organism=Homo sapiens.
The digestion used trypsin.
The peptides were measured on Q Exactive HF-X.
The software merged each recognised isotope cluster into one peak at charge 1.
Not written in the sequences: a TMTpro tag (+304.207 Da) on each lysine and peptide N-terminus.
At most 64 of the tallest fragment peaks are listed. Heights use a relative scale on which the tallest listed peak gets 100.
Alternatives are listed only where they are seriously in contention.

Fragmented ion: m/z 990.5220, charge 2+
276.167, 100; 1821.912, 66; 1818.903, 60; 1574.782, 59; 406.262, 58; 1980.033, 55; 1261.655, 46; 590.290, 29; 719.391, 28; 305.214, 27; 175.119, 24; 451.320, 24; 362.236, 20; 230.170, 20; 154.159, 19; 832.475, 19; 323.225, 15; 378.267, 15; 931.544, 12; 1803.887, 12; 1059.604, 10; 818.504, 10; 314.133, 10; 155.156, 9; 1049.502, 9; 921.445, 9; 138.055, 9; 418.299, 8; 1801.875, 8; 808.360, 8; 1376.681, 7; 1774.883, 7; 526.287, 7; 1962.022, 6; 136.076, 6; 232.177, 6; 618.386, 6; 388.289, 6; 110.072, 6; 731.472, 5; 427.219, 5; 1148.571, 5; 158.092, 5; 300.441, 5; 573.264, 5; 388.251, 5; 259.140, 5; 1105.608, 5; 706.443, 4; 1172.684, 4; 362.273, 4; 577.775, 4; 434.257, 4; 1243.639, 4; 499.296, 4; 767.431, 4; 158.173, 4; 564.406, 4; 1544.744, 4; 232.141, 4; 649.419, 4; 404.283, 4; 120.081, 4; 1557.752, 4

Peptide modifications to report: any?
Yes - dioxidation on W9.

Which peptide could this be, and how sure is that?
TPTDLVQLW[+31.9898]QADTR - 0.90

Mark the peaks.
y1-NH3 = 158.092; y1 = 175.119; y2-NH3 = 259.140; y2 = 276.167; tag ion = 305.214; PTD internal = 314.133; a1 = 378.267; b1 = 406.262; PTDL internal = 427.219; PTDLV internal = 526.287; y5-NH3 = 573.264; y5 = 590.290; b4 = 719.391; y6 = 808.360; b5 = 832.475; y7 = 921.445; b6 = 931.544; y8 = 1049.502; b7 = 1059.604; y9 = 1148.571; b8 = 1172.684; y10-H2O = 1243.639; y10 = 1261.655; y11 = 1376.681; y13-NH3 = 1557.752; y13 = 1574.782; precursor = 1980.033

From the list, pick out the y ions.
y1, y2, y5, y6, y7, y8, y9, y10, y11 and y13.